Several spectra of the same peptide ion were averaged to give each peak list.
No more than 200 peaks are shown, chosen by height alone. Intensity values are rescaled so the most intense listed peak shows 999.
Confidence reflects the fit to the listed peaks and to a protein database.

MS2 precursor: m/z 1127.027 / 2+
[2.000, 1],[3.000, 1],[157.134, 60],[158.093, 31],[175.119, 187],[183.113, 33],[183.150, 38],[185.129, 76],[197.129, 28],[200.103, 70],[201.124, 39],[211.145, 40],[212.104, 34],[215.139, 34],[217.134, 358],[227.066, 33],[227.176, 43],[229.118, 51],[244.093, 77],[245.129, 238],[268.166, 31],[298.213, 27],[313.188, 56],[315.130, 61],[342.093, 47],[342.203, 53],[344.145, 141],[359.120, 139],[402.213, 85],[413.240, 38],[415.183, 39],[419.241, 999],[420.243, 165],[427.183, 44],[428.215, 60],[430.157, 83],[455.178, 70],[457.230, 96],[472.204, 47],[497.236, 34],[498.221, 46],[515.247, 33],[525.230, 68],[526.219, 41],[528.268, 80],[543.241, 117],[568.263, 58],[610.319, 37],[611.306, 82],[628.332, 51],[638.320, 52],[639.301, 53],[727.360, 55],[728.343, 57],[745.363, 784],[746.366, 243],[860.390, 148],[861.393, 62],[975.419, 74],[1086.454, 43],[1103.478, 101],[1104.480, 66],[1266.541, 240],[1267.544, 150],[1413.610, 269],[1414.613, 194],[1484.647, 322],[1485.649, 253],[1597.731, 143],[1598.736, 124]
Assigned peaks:
mz,ion
175.119,y1 +R
419.241,y3 +PF
745.363,y6 +PND
860.390,y7 +D
975.419,y8 +D
1103.478,y9 +Q
1266.541,y10 +Y
1413.610,y11 +F
1484.647,y12 +A
1597.731,y13 +L
185.129,b2 +LA
313.188,b3 +Q
428.215,b4 +D
543.241,b5 +D
158.093,y1-NH3
402.213,y3-NH3
727.360,y6-H2O
728.343,y6-NH3
1086.454,y9-NH3
525.230,b5-H2O
526.219,b5-NH3
638.320,b6-H2O
639.301,b6-NH3
157.134,a2
515.247,a5
200.103,internal AQ
201.124,internal DL-CO
212.104,internal PN
217.134,internal PF-CO
227.176,internal LL
229.118,internal DL
244.093,internal QD
245.129,internal PF
298.213,internal LLA
315.130,internal AQD
342.203,internal DLL
344.145,internal DDL
359.120,internal QDD
413.240,internal DLLA
430.157,internal AQDD
457.230,internal DDLL
472.204,internal QDDL
420.243,y3 13C
746.366,y6 13C
861.393,y7 13C
1104.480,y9 13C
1267.544,y10 13C
1414.613,y11 13C
1485.649,y12 13C
1598.736,y13 13C
Likeliest peptide: LAQDDLLAFYQDDPNDPFR
Match confidence: high
Formula: C101H145N25O34 | From protein: Lipoprotein NlpI (nlpI, P0AFB1) | Protein positions: 148-166

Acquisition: organism=Escherichia coli. Fragmentation was done with HCD.